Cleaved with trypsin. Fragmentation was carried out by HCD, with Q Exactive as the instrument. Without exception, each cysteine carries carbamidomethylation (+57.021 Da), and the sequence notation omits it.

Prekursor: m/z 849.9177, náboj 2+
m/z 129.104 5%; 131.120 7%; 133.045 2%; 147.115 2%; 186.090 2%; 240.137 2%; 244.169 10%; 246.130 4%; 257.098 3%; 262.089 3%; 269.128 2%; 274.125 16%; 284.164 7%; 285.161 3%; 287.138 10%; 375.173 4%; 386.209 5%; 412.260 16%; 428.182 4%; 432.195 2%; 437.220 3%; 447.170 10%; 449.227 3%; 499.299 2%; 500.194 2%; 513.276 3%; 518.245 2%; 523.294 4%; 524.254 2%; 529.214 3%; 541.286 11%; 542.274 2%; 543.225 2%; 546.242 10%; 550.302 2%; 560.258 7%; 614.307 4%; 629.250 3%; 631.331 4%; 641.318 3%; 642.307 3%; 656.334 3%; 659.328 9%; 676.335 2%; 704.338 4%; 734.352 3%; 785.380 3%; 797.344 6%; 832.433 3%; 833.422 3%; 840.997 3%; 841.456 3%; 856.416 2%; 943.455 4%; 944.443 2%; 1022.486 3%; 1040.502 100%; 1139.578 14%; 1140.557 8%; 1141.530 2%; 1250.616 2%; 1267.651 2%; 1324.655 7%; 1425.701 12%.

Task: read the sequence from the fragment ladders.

The neutral mass is 1697.821 Da for the 2+ precursor at m/z 849.9177.

y series, C-terminal end first, starting from the mass of water plus a proton (19.018):
y1 147.115: +128.097 = K
y2 244.169: +97.054 = P
y4 412.260: +168.091 = perhaps A + P (order unknown)
y6 656.334: +244.074 = perhaps D + E, or M(+15.99) + P (order unknown)
y7 785.380: +129.046 = E
y8 856.416: +71.036 = A
y9 943.455: +87.039 = S
y10 1040.502: +97.047 = P
y11 1139.578: +99.076 = V
y13 1324.655: +185.077 = perhaps A + N, or G + Q (order unknown)
y14 1425.701: +101.046 = T
Last y ion to whole peptide (MH+): 273.13 = perhaps C(+57.02) + L/I, or S + W (order unknown)

The b ions, taken from the N-terminus, build up from a proton (1.007):
b2 274.125: +273.118 = perhaps C(+57.02) + L/I, or S + W (order unknown)
b3 375.173: +101.048 = T
b4 432.195: +57.022 = G
b5 560.258: +128.063 = Q
b6 659.328: +99.070 = V

Putting the steps together: <273.118>TGQVPSAE<244.074><168.091>PK. This is not a full sequence.

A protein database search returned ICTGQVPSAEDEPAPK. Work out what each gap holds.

- IC[Carbamidomethyl]: calculated 273.115, observed 273.118
- DE: calculated 244.070, observed 244.074
- PA: calculated 168.090, observed 168.091
Its calculated mass is 1697.793 Da, and the precursor gives 1697.821.

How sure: very high, 99%
Assignments: y1+ +K 147.115; y2+ +P 244.169; y4+ +PA 412.260; y6+ +DE 656.334; y7+ +E 785.380; y8+ +A 856.416; y9+ +S 943.455; y10+ +P 1040.502; y11+ +V 1139.578; y13+ +GQ 1324.655; y14+ +T 1425.701; b2+ +IC 274.125; b3+ +T 375.173; b4+ +G 432.195; b5+ +Q 560.258; b6+ +V 659.328; y1-H2O+ 129.104; y5-H2O+ 523.294; y10-H2O+ 1022.486; y12-NH3+ 1250.616; b5-NH3+ 543.225; b6-H2O+ 641.318; b6-NH3+ 642.307; a2+ 246.130; a6+ 631.331; GQ internal 186.090; CT internal 262.089; TGQ-H2O internal 269.128; VPS internal 284.164; GQV internal 285.161; TGQ internal 287.138; TGQV internal 386.209; CTGQ internal 447.170; PSAEDE internal 629.250; imm C(cam) 133.045